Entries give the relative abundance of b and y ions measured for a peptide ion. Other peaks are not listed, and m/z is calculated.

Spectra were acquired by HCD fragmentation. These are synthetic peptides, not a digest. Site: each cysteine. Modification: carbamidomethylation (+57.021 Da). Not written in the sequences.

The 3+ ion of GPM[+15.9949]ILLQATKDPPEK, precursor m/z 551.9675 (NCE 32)
-----
1239.694 10 <y11>
1126.610 30 <y10>
1013.526 40 <y9>
885.468 100 <y8>
814.430 50 <y7>
769.428 10 <b7>
750.411 60 <y13²⁺>
713.383 40 <y6>
676.893 100 <y12²⁺>
641.369 40 <b6>
620.351 70 <y11²⁺>
592.821 40 <b11²⁺>
585.288 30 <y5>
563.809 60 <y10²⁺>
528.285 70 <b5>
507.267 30 <y9²⁺>
470.261 999 <y4>
443.237 20 <y8²⁺>
415.201 70 <b4>
373.208 70 <y3>
302.117 100 <b3>
276.155 10 <y2>
155.081 70 <b2>
147.113 60 <y1>
-----

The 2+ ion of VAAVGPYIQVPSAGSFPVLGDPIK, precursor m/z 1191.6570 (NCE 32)
-----
1724.958 30 <y17>
1611.874 100 <y16>
1483.816 150 <y15>
1384.747 999 <y14>
1287.694 40 <y13>
1200.662 40 <y12>
1129.625 90 <y11>
1072.604 20 <y10>
998.567 90 <b10>
993.041 10 <y19²⁺>
985.572 40 <y9>
899.499 130 <b9>
838.503 210 <y8>
771.440 90 <b8>
658.356 240 <b7>
642.382 60 <y6>
529.298 50 <y5>
472.277 10 <y4>
398.240 40 <b5>
357.250 120 <y3>
341.218 50 <b4>
242.150 170 <b3>
171.113 60 <b2>
147.113 40 <y1>
-----

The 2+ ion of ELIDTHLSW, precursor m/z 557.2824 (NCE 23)
-----
984.515 20 <y8>
909.468 140 <b8>
871.431 629 <y7>
822.436 60 <b7>
758.347 999 <y6>
709.352 20 <b6>
643.320 260 <y5>
542.272 110 <y4>
492.761 60 <y8²⁺>
471.245 20 <b4>
455.237 20 <b8²⁺>
436.219 759 <y7²⁺>
405.213 40 <y3>
379.677 10 <y6²⁺>
356.218 90 <b3>
292.129 370 <y2>
243.134 669 <b2>
205.097 959 <y1>
-----

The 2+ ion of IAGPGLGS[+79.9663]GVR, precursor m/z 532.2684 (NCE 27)
-----
950.445 260 <y10>
879.408 360 <y9>
822.387 140 <y8>
725.334 200 <y7>
668.313 60 <y6>
555.229 190 <y5>
509.308 50 <b6>
498.207 30 <y4>
475.726 250 <y10²⁺>
440.208 999 <y9²⁺>
411.697 679 <y8²⁺>
396.224 70 <b5>
331.209 60 <y3>
242.150 100 <b3>
185.128 250 <b2>
175.119 80 <y1>
-----

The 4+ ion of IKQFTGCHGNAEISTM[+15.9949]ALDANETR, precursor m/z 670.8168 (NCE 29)
-----
1036.473 40 <y9>
931.930 170 <b17²⁺>
896.411 180 <b16²⁺>
889.437 300 <y8>
835.413 30 <b7>
822.894 100 <b15²⁺>
818.400 320 <y7>
772.370 150 <b14²⁺>
728.854 240 <b13²⁺>
705.316 999 <y6>
688.302 60 <y19³⁺>
672.312 440 <b12²⁺>
669.322 20 <y12²⁺>
659.317 30 <b18³⁺>
612.780 20 <y11²⁺>
607.790 30 <b11²⁺>
590.289 330 <y5>
572.272 40 <b10²⁺>
569.264 50 <y10²⁺>
519.252 180 <y4>
518.740 40 <y9²⁺>
515.250 20 <b9²⁺>
486.740 50 <b8²⁺>
405.209 30 <y3>
276.167 90 <y2>
242.186 50 <b2>
175.119 70 <y1>
-----

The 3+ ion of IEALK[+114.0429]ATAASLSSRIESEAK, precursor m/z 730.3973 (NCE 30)
-----
1520.792 20 <y15>
1449.754 20 <y14>
1348.707 20 <y13>
1277.670 30 <y12>
1206.632 40 <y11>
1119.600 20 <y10>
1038.550 100 <y19²⁺>
1006.516 50 <y9>
986.521 60 <b18²⁺>
974.029 549 <y18²⁺>
938.510 240 <y17²⁺>
919.484 20 <y8>
912.515 10 <b8>
881.968 669 <y16²⁺>
760.899 999 <y15²⁺>
757.420 20 <b14²⁺>
740.430 30 <b6>
725.381 380 <y14²⁺>
674.857 120 <y13²⁺>
669.393 70 <b5>
639.338 80 <y12²⁺>
603.820 40 <y11²⁺>
563.267 20 <y5>
434.225 40 <y4>
427.255 150 <b4>
314.171 310 <b3>
243.134 310 <b2>
218.150 140 <y2>
147.113 70 <y1>
-----

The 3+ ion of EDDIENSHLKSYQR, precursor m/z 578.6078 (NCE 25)
-----
802.887 90 <y13²⁺>
794.452 10 <y6>
745.373 320 <y12²⁺>
687.860 180 <y11²⁺>
681.368 30 <y5>
631.318 999 <y10²⁺>
566.797 370 <y9²⁺>
553.273 60 <y4>
509.775 90 <y8²⁺>
466.259 40 <y7²⁺>
397.730 30 <y6²⁺>
360.104 40 <b3>
341.188 20 <y5²⁺>
245.077 40 <b2>
-----

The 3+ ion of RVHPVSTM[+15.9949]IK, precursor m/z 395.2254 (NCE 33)
-----
924.472 10 <b8>
791.433 20 <y7>
777.437 20 <b7>
694.380 140 <y6>
676.389 30 <b6>
595.312 320 <y5>
589.357 50 <b5>
508.280 40 <y4>
407.232 40 <y3>
396.220 70 <y7²⁺>
393.236 999 <b3>
389.222 40 <b7²⁺>
338.698 50 <b6²⁺>
295.182 100 <b5²⁺>
260.197 70 <y2>
256.177 140 <b2>
245.648 70 <b4²⁺>
197.121 110 <b3²⁺>
147.113 120 <y1>
-----

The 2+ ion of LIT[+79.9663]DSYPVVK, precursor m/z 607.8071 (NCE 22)
-----
1101.523 40 <y9>
1068.501 50 <b9>
988.439 999 <y8>
969.433 30 <b8>
807.425 280 <y7>
692.398 260 <y6>
610.248 80 <b5>
605.366 170 <y5>
551.265 260 <y9²⁺>
523.216 90 <b4>
442.302 350 <y4>
408.189 230 <b3>
345.250 30 <y3>
246.181 100 <y2>
227.175 619 <b2>
147.113 190 <y1>
-----

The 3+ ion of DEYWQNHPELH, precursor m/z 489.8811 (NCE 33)
-----
874.417 60 <y7>
746.358 110 <y6>
632.315 70 <y5>
612.283 190 <y9²⁺>
530.752 420 <y8²⁺>
495.256 440 <y4>
437.712 110 <y7²⁺>
408.140 20 <b3>
398.203 40 <y3>
373.683 60 <y6²⁺>
316.661 40 <y5²⁺>
269.161 230 <y2>
248.132 30 <y4²⁺>
245.077 509 <b2>
156.077 999 <y1>
-----

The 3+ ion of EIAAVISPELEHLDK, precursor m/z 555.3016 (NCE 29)
-----
1180.621 120 <y10>
1067.537 470 <y9>
980.505 589 <y8>
883.452 80 <y7>
754.409 120 <y6>
711.385 60 <y13²⁺>
675.867 80 <y12²⁺>
641.325 70 <y5>
640.348 110 <y11²⁺>
590.814 240 <y10²⁺>
534.272 679 <y9²⁺>
512.283 110 <y4>
490.756 999 <y8²⁺>
484.277 20 <b5>
385.208 30 <b4>
375.224 30 <y3>
314.171 40 <b3>
262.140 70 <y2>
243.134 120 <b2>
147.113 60 <y1>
-----

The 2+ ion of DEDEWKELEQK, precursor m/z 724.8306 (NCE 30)
-----
1302.548 120 <b10>
1204.584 360 <y9>
1174.490 400 <b9>
1089.557 240 <y8>
1045.447 310 <b8>
960.515 869 <y7>
932.363 370 <b7>
803.321 50 <b6>
774.436 999 <y6>
675.226 320 <b5>
667.317 519 <y10²⁺>
646.341 689 <y5>
602.796 749 <y9²⁺>
545.282 320 <y8²⁺>
517.298 509 <y4>
489.146 819 <b4>
480.761 210 <y7²⁺>
404.214 280 <y3>
360.104 859 <b3>
275.171 619 <y2>
245.077 969 <b2>
147.113 629 <y1>
-----

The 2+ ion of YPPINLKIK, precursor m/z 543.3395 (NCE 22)
-----
939.566 10 <b8>
922.608 30 <y8>
825.556 999 <y7>
615.419 30 <y5>
461.808 539 <y8²⁺>
413.281 190 <y7²⁺>
261.123 490 <b2>
260.197 20 <y2>
147.113 20 <y1>
-----